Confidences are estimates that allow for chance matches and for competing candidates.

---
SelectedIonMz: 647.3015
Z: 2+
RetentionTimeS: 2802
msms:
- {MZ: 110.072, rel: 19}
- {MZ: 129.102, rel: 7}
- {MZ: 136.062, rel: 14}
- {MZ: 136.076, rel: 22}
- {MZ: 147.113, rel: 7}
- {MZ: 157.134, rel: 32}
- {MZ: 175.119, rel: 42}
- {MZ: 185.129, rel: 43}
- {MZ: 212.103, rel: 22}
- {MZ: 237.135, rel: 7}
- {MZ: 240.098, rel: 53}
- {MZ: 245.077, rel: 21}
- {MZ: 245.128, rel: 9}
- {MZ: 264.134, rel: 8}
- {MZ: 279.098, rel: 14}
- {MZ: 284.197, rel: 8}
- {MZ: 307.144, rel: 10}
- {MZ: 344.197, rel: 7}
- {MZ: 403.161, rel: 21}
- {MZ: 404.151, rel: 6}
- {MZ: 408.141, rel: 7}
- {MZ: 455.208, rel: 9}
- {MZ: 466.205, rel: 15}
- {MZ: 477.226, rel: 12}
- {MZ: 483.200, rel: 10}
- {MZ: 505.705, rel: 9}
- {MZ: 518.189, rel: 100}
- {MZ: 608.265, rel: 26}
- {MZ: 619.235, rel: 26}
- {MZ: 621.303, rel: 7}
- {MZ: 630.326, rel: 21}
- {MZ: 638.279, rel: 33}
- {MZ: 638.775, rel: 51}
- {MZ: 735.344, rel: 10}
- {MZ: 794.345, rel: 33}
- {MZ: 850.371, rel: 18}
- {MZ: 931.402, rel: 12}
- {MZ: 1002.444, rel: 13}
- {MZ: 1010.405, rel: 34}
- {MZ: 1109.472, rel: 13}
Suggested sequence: ALVC(+57.02)DNGSGLC(+57.02)K
P(correct): 99%
PTMs: carbamidomethylation on C4 and carbamidomethylation on C11 | Formula: C51H88N16O19S2 | Theoretical neutral mass: 1292.5853 Da
Assigned peaks:
185.129: b2
1010.405: y9
157.134: a2
850.371: y8
1109.472: y10
735.344: y7
307.144: y2
505.705: y9²⁺
284.197: b3
621.303: y6
147.113: y1
129.102: y1-H2O

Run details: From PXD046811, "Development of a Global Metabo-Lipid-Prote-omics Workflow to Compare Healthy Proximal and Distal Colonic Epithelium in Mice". Organism: Mus musculus. Sample conditions: genotype: wild type; health: healthy. Proteins were cut into peptides with trypsin. Instrument and fragmentation method: Q Exactive HF-X, HCD.